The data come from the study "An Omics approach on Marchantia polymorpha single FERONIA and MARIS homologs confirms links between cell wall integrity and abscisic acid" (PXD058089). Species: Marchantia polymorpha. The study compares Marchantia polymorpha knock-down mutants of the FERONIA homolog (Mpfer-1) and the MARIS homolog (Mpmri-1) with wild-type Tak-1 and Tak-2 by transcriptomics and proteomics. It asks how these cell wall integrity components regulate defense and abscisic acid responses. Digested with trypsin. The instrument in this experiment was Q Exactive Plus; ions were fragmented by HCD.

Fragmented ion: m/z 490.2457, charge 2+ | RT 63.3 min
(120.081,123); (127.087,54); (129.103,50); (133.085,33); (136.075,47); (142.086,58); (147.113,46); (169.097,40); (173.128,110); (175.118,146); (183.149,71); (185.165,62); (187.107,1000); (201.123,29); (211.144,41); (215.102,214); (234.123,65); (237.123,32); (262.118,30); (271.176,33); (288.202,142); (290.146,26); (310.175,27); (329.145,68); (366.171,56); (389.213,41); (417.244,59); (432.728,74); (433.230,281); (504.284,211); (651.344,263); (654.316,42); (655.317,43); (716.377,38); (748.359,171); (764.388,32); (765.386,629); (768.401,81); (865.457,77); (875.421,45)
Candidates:
* DVNFSELR (99%)
Modifications: none | Elemental formula: C42H66N12O15 | Theoretical neutral mass: 978.4771 Da | Explained intensity: 64% | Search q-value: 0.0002 | Protein: RAF-like serine/threonine-protein kinase PRAF (PRAF, A0A2R6XIK6) | Location: 201-208
Fragment annotation: 187.107 a2, 765.386 y6, 651.344 y5, 215.102 b2, 748.359 y6-NH3, 175.118 y1, 288.202 y2, 120.081 immonium F, 432.728 y7++, 329.145 b3, 234.123 internal NF-CO, 417.244 y3, 271.176 y2-NH3, 262.118 internal NF